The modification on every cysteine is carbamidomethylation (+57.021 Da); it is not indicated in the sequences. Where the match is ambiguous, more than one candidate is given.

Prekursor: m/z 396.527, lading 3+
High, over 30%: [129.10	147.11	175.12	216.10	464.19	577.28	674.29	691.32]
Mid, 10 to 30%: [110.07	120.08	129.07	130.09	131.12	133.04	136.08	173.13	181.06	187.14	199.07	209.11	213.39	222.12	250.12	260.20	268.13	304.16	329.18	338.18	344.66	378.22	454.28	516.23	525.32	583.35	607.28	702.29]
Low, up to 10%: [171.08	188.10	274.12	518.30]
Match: LCQNM[+15.9949]AGHLK 90%
Modified residues: oxidation on M5 | Chemical formula: C48H82N16O15S2 | Explained intensity: 23% | Backbone bonds with an ion: 6 of 9 | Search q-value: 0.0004 | Organism: Danio rerio | Observed mass: 1186.559 Da
Peak labels: 110.07 (imm(H)) | 129.10 (y1-H2O) | 130.09 (y1-NH3) | 133.04 (imm(C(cam))) | 147.11 (y1) | 260.20 (y2) | 274.12 (b2) | 454.28 (y4) | 516.23 (b4) | 525.32 (y5)

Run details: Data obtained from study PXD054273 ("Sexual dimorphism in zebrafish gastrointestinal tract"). Sample source (organism): Danio rerio. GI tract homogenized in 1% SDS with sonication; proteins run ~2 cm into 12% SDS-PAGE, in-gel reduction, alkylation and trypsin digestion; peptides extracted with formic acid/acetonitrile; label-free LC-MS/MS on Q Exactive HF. The sample: material: gastrointestinal tract. Protease used: trypsin. The measurements used Q Exactive HF as the mass spectrometer and HCD for fragmentation.